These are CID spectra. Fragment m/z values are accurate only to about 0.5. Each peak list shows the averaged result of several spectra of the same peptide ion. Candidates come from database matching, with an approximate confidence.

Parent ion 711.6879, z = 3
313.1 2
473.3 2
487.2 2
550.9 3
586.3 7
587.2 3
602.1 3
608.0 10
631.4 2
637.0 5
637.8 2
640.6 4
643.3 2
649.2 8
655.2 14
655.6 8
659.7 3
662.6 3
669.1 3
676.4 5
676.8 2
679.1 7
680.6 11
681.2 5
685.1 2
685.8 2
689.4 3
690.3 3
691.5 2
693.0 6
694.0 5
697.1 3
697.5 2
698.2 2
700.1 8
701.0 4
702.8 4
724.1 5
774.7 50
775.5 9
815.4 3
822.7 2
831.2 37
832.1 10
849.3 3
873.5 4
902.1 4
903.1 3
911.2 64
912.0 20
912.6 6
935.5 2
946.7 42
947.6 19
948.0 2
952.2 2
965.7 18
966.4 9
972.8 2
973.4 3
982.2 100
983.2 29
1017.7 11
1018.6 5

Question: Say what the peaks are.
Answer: 815.4 y7; 637.0 y11^2+; 680.6 y12^2+; 724.1 y13^2+; 774.7 y14^2+; 831.2 y15^2+; 911.2 y16^2+; 608.0 y16^3+; 946.7 y17^2+; 982.2 y18^2+; 655.2 y18^3+; 1017.7 y19^2+; 313.1 b4; 473.3 b5; 649.2 y18-H2O^3+

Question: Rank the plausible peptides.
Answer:
#1 VAAAC[+57.0215]LTSSTAERPLEEEAK (high)

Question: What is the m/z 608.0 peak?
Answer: What appears at m/z 608.0 is y16^3+, namely the last 16 residues (CLTSSTAERPLEEEAK), charge 3+.

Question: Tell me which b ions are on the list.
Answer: b4 and b5.